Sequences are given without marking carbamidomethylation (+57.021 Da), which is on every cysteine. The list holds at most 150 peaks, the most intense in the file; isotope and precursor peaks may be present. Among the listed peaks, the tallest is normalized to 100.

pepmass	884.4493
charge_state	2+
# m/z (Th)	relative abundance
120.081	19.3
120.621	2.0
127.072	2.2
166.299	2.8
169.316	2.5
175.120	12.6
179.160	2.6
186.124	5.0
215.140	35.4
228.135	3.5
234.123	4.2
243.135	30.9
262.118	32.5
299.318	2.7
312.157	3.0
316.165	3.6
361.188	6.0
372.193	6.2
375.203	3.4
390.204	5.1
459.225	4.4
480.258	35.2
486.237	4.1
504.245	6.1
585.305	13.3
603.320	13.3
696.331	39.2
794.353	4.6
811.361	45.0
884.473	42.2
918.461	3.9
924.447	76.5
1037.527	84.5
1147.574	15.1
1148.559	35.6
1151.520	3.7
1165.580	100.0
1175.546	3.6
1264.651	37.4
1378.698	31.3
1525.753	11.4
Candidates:
- EIFNVQLLDTDAYAR (0.99)
Elemental formula: C79H122N20O26
Explained intensity: 89%
Backbone bonds with an ion: 10 of 14
Neutral mass: 1766.884 Da
Stretches of unproven order: E1-I2, T10-D11, A12-A14
Marked peaks:
- 175.120: y1
- 480.258: y4
- 696.331: y6
- 811.361: y7
- 924.447: y8
- 1037.527: y9
- 1165.580: y10
- 1264.651: y11
- 1378.698: y12
- 1525.753: y13
- 243.135: b2
- 390.204: b3
- 504.245: b4
- 603.320: b5
- 1147.574: y10-18
- 1148.559: y10-17
- 372.193: b3-18
- 486.237: b4-18
- 585.305: b5-18
- 215.140: a2
- 228.135: internal VQ
- 234.123: internal FN-28
- 262.118: internal FN
- 361.188: internal FNV
- 375.203: internal IFN
- 120.081: immonium F

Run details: The study covers Spodoptera frugiperda and Trichoplusia ni. Conditions of this sample: strain: High Five; material: cells; extract: tryptic peptides, high pH reversed-phase prefractionated; method: MaxQuant Andromeda peak list, HCD FTMS. The enzyme used for digestion was trypsin. Processing: isotope clusters collapsed and converted to charge 1; other peaks left as measured.